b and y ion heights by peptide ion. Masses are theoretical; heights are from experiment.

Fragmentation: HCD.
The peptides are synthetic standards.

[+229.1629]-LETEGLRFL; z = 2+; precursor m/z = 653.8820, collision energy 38
<pre>
1. [132.102,6] <y1>
2. [279.170,32] <y2>
3. [343.254,40] <b1>
4. [418.237,24] <y7++>
5. [435.271,8] <y3>
6. [472.297,44] <b2>
7. [514.801,100] <b7++>
8. [548.355,3] <y4>
9. [573.345,21] <b3>
10. [588.335,14] <b8++>
11. [605.377,57] <y5>
12. [702.387,49] <b4>
13. [734.420,8] <y6>
14. [759.409,68] <b5>
15. [835.467,32] <y7>
16. [872.493,28] <b6>
17. [964.510,34] <y8>
</pre>

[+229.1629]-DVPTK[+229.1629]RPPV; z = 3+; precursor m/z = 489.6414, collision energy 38
<pre>
1. [215.139,56] <y2>
2. [312.192,100] <y3>
3. [345.197,68] <b1>
4. [444.266,63] <b2>
5. [463.803,2] <y6++>
6. [468.293,2] <y4>
7. [500.316,34] <b5++>
8. [512.329,51] <y7++>
9. [561.863,98] <y8++>
10. [578.366,22] <b6++>
11. [642.366,2] <b4>
</pre>

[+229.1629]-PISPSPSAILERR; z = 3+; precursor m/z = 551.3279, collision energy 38
<pre>
1. [166.114,100] <y2++>
2. [175.119,70] <y1>
3. [230.635,2] <y3++>
4. [287.177,7] <y4++>
5. [327.223,2] <b1>
6. [331.220,18] <y2>
7. [343.719,9] <y5++>
8. [379.238,8] <y6++>
9. [422.754,3] <y7++>
10. [440.307,35] <b2>
11. [460.263,10] <y3>
12. [471.280,44] <y8++>
13. [514.796,4] <y9++>
14. [527.339,94] <b3>
15. [563.322,25] <y10++>
16. [573.347,19] <y4>
17. [606.838,26] <y11++>
18. [624.392,2] <b4>
19. [663.380,9] <y12++>
20. [686.431,8] <y5>
21. [711.424,67] <b5>
22. [739.432,27] <b12++>
23. [757.468,5] <y6>
24. [844.500,7] <y7>
25. [895.509,6] <b7>
26. [941.553,9] <y8>
27. [966.546,12] <b8>
28. [1028.585,2] <y9>
29. [1079.630,3] <b9>
30. [1125.637,7] <y10>
31. [1192.714,2] <b10>
32. [1212.670,3] <y11>
33. [1321.756,8] <b11>
</pre>

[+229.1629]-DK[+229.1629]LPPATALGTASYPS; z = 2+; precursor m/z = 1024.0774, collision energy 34
<pre>
1. [203.103,67] <y2>
2. [345.197,86] <b1>
3. [366.166,9] <y3>
4. [626.887,100] <b8++>
5. [683.429,51] <b9++>
6. [702.455,25] <b2>
7. [711.940,49] <b10++>
8. [762.464,28] <b11++>
9. [797.982,8] <b12++>
10. [815.539,48] <b3>
11. [841.498,7] <b13++>
12. [912.592,4] <b4>
13. [1080.682,5] <b6>
14. [1181.729,4] <b7>
15. [1252.767,7] <b8>
16. [1365.851,4] <b9>
17. [1422.872,2] <b10>
18. [1594.957,2] <b12>
</pre>

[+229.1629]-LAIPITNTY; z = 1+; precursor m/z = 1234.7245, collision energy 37
<pre>
1. [283.129,2] <y2>
2. [343.254,33] <b1>
3. [414.291,100] <b2>
4. [527.375,39] <b3>
5. [624.428,3] <b4>
6. [708.356,2] <y6>
7. [737.512,3] <b5>
</pre>